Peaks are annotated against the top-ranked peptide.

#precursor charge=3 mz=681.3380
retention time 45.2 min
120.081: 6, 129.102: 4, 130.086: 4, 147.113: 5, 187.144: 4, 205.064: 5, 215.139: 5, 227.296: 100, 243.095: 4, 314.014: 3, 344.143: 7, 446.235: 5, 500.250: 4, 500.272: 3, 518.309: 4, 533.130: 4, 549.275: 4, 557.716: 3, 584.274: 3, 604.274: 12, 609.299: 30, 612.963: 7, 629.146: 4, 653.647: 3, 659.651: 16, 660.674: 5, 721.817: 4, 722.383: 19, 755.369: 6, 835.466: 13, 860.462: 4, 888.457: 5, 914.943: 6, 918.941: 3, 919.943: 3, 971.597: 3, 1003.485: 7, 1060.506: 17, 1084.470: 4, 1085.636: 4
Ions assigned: 120.08 imm. F; 129.10 y1-H2O; 130.09 y1-NH3; 147.11 y1; 187.14 a2; 215.14 b2; 446.24 y4; 518.31 b4; 604.27 b11++; 609.30 y5; 722.38 y6; 835.47 y7; 860.46 a8; 888.46 b8; 1003.49 b9; 1060.51 b10
Sequence: ITFRPDSADGM(ox)LLYNGQK, probability 0.99
PTMs: oxidation on M11
Formula: C89H140N24O29S
Monoisotopic mass: 2040.9939 Da
Precursor mass error: -0.8 ppm
Share of listed intensity explained: 41%
Cleavages seen: 10 of 17
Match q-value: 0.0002
From protein: Basement membrane-specific heparan sulfate proteoglycan core protein (HSPG2, P98160)
Neutral mass: 2040.992 Da
Order taken from the database: I1-T2, F3-R4, P5-A8, N15-Q17

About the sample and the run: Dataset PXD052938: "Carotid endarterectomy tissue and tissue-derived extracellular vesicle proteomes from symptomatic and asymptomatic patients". The sample material stems from Homo sapiens. The protein sample was treated with trypsin for digestion. Instrument = Orbitrap Exploris 480; fragmentation = HCD.